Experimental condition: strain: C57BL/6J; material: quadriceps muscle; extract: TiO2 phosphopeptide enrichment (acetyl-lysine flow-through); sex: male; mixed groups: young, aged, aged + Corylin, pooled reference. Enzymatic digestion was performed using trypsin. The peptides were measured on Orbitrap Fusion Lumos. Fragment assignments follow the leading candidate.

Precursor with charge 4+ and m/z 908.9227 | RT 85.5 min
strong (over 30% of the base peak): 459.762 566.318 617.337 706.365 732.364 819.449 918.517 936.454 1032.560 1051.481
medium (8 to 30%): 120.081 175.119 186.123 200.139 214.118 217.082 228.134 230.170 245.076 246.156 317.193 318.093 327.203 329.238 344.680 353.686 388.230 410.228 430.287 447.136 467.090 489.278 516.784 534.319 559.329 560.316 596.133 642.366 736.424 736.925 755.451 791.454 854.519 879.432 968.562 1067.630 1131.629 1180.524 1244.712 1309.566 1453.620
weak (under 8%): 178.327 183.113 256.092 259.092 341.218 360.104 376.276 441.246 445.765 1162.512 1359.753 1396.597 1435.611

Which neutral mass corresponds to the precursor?
With 1.00728 as the proton mass, (m/z − 1.00728) × 4 = 3631.662 Da.

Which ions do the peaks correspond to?
mz,ion
175.119,y1+
246.156,y2+
317.193,y3+
388.230,y4+
489.278,y5+
560.316,y6+
617.337,y7+
732.364,y8+
879.432,y9+
936.454,y10+
1051.481,y11+
1180.524,y12+
1309.566,y13+
1396.597,y14+
1453.620,y15+
329.238,b1+
430.287,b2+
559.329,b3+
706.365,b4+
819.449,b5+
918.517,b6+
1032.560,b7+
1131.629,b8+
1244.712,b9+
1162.512,y12-H2O+
1435.611,y15-H2O+
642.366,b4-CH4SO+
755.451,b5-CH4SO+
854.519,b6-CH4SO+
968.562,b7-CH4SO+
1067.630,b8-CH4SO+
791.454,a5+
186.123,VN-CO internal
200.139,LN-CO internal
214.118,VN internal
217.082,SE internal
228.134,LN internal
245.076,DE internal
259.092,EE internal
318.093,SDD internal
327.203,LVN internal
341.218,LNI internal
360.104,DDE internal
441.246,NVLN internal
447.136,SDDE internal
467.090,C[Methylthio]SDD internal
120.081,immonium F
230.170,intact tag

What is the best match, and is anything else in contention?
[TMT6plex]-VTEM[Oxidation]LVNVLNIC[Methylthio]SDDELGSEEDGFDGATAAAR
Reliability: 0.99

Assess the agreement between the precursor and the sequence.
Taking 908.9205 as the calculated m/z, the error equals +2.4 ppm.

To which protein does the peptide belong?
Protein phosphatase 3 catalytic subunit alpha (Ppp3ca, P63328), residues 361 to 392.

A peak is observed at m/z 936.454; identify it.
Identity of m/z 936.454: y10+ - the last 10 residues (GFDGATAAAR), charge 1+.